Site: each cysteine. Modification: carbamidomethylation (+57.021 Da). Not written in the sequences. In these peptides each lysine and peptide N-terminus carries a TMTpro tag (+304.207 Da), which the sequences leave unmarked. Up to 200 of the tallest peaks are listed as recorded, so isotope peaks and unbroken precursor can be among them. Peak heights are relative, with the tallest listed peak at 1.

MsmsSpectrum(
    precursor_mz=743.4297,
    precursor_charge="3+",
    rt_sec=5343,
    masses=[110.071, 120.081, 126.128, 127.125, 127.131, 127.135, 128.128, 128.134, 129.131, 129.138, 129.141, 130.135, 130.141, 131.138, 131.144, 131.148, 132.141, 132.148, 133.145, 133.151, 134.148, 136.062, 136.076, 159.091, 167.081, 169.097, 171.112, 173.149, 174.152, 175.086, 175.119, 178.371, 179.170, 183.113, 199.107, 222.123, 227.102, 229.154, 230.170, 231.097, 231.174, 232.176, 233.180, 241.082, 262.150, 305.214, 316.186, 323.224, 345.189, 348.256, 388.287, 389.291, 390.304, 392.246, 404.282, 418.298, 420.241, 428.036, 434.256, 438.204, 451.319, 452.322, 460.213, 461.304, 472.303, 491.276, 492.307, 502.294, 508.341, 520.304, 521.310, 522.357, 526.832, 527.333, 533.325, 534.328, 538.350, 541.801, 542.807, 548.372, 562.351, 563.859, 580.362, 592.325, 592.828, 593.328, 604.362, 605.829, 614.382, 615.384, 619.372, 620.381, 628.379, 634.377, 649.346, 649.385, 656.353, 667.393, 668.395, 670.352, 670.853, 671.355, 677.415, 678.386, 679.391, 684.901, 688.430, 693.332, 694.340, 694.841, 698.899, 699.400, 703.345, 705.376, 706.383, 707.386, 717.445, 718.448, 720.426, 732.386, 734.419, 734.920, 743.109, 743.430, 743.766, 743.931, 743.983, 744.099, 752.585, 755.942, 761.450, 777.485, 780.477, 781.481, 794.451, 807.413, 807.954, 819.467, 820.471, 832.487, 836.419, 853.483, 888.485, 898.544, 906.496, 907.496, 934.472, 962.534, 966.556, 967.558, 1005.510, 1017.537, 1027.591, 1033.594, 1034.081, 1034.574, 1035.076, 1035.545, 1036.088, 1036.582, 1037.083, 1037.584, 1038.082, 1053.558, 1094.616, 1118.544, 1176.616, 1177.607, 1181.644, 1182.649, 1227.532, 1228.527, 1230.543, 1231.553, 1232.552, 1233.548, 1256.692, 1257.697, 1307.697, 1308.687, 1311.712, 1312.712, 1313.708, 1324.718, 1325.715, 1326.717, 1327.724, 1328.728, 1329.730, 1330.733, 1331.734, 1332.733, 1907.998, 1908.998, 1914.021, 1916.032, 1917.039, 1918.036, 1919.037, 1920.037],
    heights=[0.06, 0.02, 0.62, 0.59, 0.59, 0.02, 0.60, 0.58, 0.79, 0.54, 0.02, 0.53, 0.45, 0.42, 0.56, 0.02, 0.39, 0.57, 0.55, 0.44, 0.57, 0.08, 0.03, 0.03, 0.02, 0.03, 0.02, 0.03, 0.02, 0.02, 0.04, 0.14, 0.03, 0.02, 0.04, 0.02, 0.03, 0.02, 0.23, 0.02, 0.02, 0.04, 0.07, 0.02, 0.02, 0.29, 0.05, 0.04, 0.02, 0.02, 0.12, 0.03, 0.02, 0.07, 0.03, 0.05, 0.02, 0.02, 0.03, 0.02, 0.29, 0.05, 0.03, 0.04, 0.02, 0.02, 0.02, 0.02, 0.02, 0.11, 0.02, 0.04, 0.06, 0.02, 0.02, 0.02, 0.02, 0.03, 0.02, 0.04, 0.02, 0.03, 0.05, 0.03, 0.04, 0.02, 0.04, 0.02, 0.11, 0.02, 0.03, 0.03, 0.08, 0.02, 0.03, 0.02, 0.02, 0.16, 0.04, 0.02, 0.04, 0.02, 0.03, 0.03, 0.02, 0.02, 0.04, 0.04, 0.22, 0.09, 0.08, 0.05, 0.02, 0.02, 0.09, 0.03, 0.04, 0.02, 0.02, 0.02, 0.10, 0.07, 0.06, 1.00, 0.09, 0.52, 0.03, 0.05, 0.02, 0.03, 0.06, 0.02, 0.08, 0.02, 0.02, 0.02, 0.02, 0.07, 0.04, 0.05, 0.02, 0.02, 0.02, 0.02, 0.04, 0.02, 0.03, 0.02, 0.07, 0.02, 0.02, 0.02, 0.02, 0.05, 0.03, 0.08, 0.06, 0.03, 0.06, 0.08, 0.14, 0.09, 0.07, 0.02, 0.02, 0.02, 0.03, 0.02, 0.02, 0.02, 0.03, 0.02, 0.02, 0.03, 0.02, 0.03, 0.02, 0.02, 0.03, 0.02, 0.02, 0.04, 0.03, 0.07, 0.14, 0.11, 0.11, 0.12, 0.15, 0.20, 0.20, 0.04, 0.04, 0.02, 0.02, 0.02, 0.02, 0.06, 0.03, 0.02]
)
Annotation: 451.319 [y1] | 614.382 [y2] | 761.450 [y3] | 832.487 [y4] | 1176.616 [y7] | 418.298 [b1] | 526.832 [b4++] | 634.377 [b6++] | 698.899 [b7++] | 734.419 [b8++] | 807.954 [b9++] | 390.304 [a1] | 743.430 [parent+++] | 120.081 [imm F] | 136.076 [imm Y] | 305.214 [tag ion] | 126.128 [reporter ion] | 127.125 [reporter ion] | 127.131 [reporter ion] | 127.135 [reporter ion] | 128.128 [reporter ion] | 128.134 [reporter ion] | 129.131 [reporter ion] | 129.138 [reporter ion] | 129.141 [reporter ion] | 130.135 [reporter ion] | 130.141 [reporter ion] | 131.138 [reporter ion] | 131.144 [reporter ion] | 131.148 [reporter ion] | 132.141 [reporter ion] | 132.148 [reporter ion] | 133.145 [reporter ion] | 133.151 [reporter ion] | 134.148 [reporter ion] | 452.322 [y1 isotope] | 527.333 [b4++ isotope] | 615.384 [y2 isotope] | 699.400 [b7++ isotope] | 734.920 [b8++ isotope] | 743.766 [parent+++ isotope] | 744.099 [parent+++ 2nd isotope]
Proposed peptide: LKSDNTEAFYK - 99%
Modifications: only the fixed ones
Calculated mass: 2227.2670 Da
Precursor error: +0.1 ppm
Matched intensity: 61%
Bond coverage: 7 of 10
Protein: DnaJ homolog subfamily C member 3 (Dnajc3, Q91YW3)
Protein positions: 217-227
Order taken from the database: K2-D4, N5-T6
Likely interfering peptide: SQWLSEK (2+), giving 520.304 [b2] | 580.362 [y2] | 667.393 [y3] | 706.383 [b3] | 780.477 [y4] | 819.467 [b4] | 906.496 [b5] | 966.556 [y5] | 1035.545 [b6] | 1094.616 [y6]

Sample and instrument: The sample was taken from Mus musculus. Protein cleavage by trypsin. Instrument and fragmentation method: Orbitrap Fusion Lumos, HCD.